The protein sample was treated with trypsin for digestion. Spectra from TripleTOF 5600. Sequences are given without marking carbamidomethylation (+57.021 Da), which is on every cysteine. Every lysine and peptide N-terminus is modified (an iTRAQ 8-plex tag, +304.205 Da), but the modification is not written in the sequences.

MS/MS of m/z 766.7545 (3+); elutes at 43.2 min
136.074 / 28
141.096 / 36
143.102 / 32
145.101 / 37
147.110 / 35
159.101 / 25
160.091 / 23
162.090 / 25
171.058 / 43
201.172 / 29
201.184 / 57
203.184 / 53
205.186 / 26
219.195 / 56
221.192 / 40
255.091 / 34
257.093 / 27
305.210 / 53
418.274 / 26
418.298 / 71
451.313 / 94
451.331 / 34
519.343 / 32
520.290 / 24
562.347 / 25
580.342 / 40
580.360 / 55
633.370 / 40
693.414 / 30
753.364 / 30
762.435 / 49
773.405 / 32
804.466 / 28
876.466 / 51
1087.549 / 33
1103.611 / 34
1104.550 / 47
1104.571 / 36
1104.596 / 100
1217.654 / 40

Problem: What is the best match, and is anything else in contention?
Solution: {"LTNENLDLMEQLEK": "99%"}

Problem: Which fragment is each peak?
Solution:
mz,ion
451.313,y1
580.360,y2
418.298,b1
519.343,b2
762.435,b4
876.466,b5
1104.596,b7
1217.654,b8
562.347,y2-H2O
804.466,y4-NH3
1087.549,b7-NH3
305.210,cleaved tag